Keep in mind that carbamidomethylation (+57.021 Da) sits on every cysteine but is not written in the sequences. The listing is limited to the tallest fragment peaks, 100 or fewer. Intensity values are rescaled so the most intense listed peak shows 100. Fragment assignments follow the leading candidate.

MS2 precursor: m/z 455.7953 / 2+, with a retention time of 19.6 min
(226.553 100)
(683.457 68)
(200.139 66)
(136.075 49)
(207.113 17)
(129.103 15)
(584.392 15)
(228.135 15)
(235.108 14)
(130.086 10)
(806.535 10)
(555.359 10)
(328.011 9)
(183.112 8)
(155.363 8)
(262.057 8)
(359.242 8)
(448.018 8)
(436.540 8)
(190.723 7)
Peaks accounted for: 129.10 (y1-H2O); 130.09 (y1-NH3); 200.14 (a2); 228.14 (b2); 584.39 (y5); 683.46 (y6)
Top hit: NIVIRPAK (very likely, 90%)
Precursor error: +0.1 ppm
Backbone bonds with an ion: 2 of 7
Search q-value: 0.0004
Protein: DUF5723 domain-containing protein (SAMN02745226_00395, A0A1M7S0X8)
Measured neutral mass: 909.576 Da

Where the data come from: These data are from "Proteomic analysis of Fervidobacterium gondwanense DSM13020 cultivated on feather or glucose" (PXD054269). The biological source of the sample is Fervidobacterium gondwanense DSM 13020. Sample conditions: strain: DSM 13020; genome: CP126501. Proteins were subjected to digestion with trypsin. Instrument | Orbitrap Exploris 480.